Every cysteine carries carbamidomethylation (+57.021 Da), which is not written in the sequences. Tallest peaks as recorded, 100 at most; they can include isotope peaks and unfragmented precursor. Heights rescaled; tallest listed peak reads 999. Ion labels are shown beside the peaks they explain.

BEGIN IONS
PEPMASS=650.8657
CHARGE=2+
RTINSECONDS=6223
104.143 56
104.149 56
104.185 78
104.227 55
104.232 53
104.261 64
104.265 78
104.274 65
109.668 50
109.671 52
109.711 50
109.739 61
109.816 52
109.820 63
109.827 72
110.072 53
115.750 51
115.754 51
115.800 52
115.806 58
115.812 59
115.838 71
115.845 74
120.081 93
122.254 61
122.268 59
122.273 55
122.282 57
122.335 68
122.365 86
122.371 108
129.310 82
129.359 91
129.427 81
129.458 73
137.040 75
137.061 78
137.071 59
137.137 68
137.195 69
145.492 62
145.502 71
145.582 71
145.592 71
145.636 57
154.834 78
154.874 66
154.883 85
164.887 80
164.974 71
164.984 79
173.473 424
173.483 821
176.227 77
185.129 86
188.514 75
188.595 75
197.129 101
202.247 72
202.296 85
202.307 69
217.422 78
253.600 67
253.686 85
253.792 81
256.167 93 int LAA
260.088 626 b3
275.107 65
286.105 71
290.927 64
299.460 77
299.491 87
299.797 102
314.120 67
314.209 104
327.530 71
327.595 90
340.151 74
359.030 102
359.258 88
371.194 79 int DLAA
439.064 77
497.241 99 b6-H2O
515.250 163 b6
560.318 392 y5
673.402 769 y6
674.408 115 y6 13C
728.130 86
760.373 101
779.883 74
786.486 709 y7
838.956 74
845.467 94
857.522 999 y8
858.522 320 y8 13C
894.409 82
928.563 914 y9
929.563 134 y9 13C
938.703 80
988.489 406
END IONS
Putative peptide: SGDLAAILTNLGR (99%)
Mods: none
Chemical formula: C55H97N17O19
Mass error: +1.7 ppm
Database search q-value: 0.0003
Protein match: Holliday junction branch migration complex subunit RuvB (ruvB, P61531)
Residues: 82-94
Taxon: Nitratidesulfovibrio vulgaris
Order not fixed by the main ion series: S1-D3, T9-R13

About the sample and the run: Derived from Nitratidesulfovibrio vulgaris str. Hildenborough. Sample conditions: strain: Hildenborough DSM 644; material: whole cell pellet; treatment: no sulfamethoxazole; dose: 0 µM; medium: hydrogen, acetate, sulfate; time: day 31, late stationary phase; extract: tryptic digest of crude extract. Enzyme: trypsin. Mass spectrometer: Orbitrap Fusion. Fragmentation method: HCD.